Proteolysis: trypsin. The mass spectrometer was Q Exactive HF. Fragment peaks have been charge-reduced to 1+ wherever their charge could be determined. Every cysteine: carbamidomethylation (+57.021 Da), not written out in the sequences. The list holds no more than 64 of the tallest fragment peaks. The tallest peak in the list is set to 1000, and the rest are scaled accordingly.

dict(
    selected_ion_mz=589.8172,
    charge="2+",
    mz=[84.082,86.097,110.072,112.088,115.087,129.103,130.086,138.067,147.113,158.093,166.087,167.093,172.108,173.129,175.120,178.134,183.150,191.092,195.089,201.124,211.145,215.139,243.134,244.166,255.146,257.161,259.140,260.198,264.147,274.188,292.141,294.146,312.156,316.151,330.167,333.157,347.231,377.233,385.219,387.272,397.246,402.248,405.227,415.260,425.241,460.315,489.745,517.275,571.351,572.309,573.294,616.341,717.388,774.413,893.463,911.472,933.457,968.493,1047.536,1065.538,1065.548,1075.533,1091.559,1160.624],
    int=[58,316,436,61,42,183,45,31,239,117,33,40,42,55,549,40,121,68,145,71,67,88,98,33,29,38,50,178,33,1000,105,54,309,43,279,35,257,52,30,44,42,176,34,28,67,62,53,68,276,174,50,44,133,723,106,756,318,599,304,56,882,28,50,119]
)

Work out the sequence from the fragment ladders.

The precursor, m/z 589.8172 with charge state 2+, has neutral mass 1177.620 Da.

y ladder (C-terminus first), start = water + proton (19.018):
y1 175.120: +156.102 = R
y2 274.188: +99.068 = V
y3 402.248: +128.060 = Q
y4 517.275: +115.027 = D
y5 616.341: +99.066 = V
y6 717.388: +101.047 = T
y7 774.413: +57.025 = G
y8 911.472: +137.059 = H
y9 968.493: +57.021 = G
y10 1065.548: +97.055 = P
Spacing between the final y ion and MH+: 113.08 = L/I

b series, N-terminal end first, starting from the mass of a proton (1.007):
b2 211.145: +210.138 = a mass that would fit L/I + P
b4 405.227: +194.082 = a mass that would fit G + H

Match: LPGHGTVDQVR, calculated mass 1177.620 Da. Note that the steps do not separate L from I.

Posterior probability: 0.99
Identified fragments: immonium L/I at 86.10, immonium H at 110.07, immonium R-NH3 at 112.09, y1-NH3 at 158.09, GH-CO internal at 167.09, TV-CO internal at 173.13, y1 at 175.12, a2 at 183.15, GH internal at 195.09, TV internal at 201.12, b2 at 211.15, y2-NH3 at 257.16, y2 at 274.19, PGH internal at 292.14, TVD internal at 316.15, a4 at 377.23, y3-NH3 at 385.22, y3 at 402.25, b4 at 405.23, y4 at 517.28, y5 at 616.34, y6 at 717.39, y7 at 774.41, y8-H2O at 893.46, y8 at 911.47, y9 at 968.49, y10-H2O at 1047.54, y10 at 1065.55